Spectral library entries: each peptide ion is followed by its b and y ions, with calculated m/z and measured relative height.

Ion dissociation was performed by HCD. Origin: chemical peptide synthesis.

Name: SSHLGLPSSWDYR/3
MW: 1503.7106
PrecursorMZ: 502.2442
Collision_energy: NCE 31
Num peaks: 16
175.119 7 y1
312.130 20 b3
320.148 3 y4 2+
338.182 100 y2
346.690 6 b7 2+
425.214 12 b4
453.209 37 y3
455.706 12 y7 2+
482.236 45 b5
595.320 68 b6
639.289 37 y4
726.321 41 y5
779.405 3 b8
813.353 37 y6
866.437 2 b9
910.405 7 y7

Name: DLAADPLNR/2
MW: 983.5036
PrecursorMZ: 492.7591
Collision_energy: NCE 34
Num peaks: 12
175.119 10 y1
229.118 35 b2
250.153 3 y4 2+
289.162 3 y2
300.155 12 b3
307.666 1 y5 2+
371.193 1 b4
402.246 1 y3
499.299 100 y4
614.326 15 y5
685.363 16 y6
756.400 31 y7

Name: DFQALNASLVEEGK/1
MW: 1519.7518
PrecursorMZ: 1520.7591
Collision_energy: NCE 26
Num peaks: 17
391.161 18 b3
462.198 41 b4
561.288 57 y5
575.282 28 b5
674.372 43 y6
689.325 24 b6
760.362 69 b7
761.404 100 y7
832.441 48 y8
847.394 32 b8
946.484 68 y9
960.479 30 b9
1059.568 88 y10
1130.605 36 y11
1188.589 21 b11
1317.632 19 b12
1405.732 32 y13

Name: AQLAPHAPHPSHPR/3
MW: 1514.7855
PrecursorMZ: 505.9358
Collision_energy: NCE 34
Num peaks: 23
175.119 3 y1
200.103 61 b2
205.119 1 y3 2+
272.172 11 y2
297.161 12 y5 2+
313.187 19 b3
365.691 8 y6 2+
384.224 1 b4
409.231 4 y3
414.217 6 y7 2+
449.736 7 y8 2+
496.263 8 y4
518.265 17 y9 2+
566.792 44 y10 2+
593.315 41 y5
602.310 12 y11 2+
658.852 9 y12 2+
730.374 6 y6
827.427 100 y7
898.464 32 y8
923.485 2 b9
1035.523 8 y9
1132.576 2 y10

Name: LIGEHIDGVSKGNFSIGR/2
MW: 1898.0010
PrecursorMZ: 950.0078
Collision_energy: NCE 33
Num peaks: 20
175.119 18 y1
227.175 9 b2
232.140 11 y2
432.257 9 y4
550.298 51 b5
663.382 20 b6
743.892 44 y14 2+
750.389 29 y7
778.409 20 b7
835.431 9 b8
836.924 33 y16 2+
878.484 11 y8
934.499 9 b9
965.516 60 y9
1064.585 11 y10
1121.606 80 y11
1236.633 100 y12
1349.717 44 y13
1486.776 11 y14
1672.840 7 y16

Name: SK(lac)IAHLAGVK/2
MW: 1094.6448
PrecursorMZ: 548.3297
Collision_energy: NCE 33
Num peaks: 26
147.113 26 y1
244.166 2 y5 2+
246.181 5 y2
288.155 100 b2
303.203 11 y3
305.171 1 b5 2+
312.695 4 y6 2+
348.214 3 y7 2+
361.713 1 b6 2+
374.240 27 y4
397.232 1 b7 2+
401.239 20 b3
404.756 6 y8 2+
425.743 3 b8 2+
472.277 4 b4
487.324 23 y5
504.814 16 y9 2+
609.336 14 b5
624.383 33 y6
695.420 93 y7
722.420 12 b6
793.457 9 b7
808.504 98 y8
850.478 22 b8
949.547 13 b9
1008.620 1 y9

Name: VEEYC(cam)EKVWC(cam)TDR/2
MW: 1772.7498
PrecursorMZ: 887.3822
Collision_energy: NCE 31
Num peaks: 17
175.119 43 y1
229.118 42 b2
358.161 54 b3
521.224 22 b4
551.224 24 y4
627.274 30 y9 2+
708.805 45 y10 2+
737.304 100 y5
773.327 51 y11 2+
836.372 75 y6
837.848 19 y12 2+
964.467 43 y7
1037.461 23 b8
1093.510 35 y8
1253.540 64 y9
1416.604 19 y10
1545.646 21 y11

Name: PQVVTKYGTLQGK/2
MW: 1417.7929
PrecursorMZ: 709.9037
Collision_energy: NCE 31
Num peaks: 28
147.113 6 y1
204.134 19 y2
226.119 100 b2
325.187 62 b3
327.203 3 b6 2+
332.193 11 y3
424.255 22 b4
445.277 5 y4
498.280 2 y9 2+
525.303 6 b5
546.325 4 y5
547.814 2 y10 2+
597.348 10 y11 2+
603.346 18 y6
608.340 2 b11 2+
636.851 1 b12 2+
661.377 14 y12 2+
766.409 30 y7
816.461 3 b7
873.483 2 b8
894.504 17 y8
974.531 2 b9
995.552 47 y9
1087.615 4 b10
1094.620 45 y10
1193.689 44 y11
1215.673 5 b11
1321.747 4 y12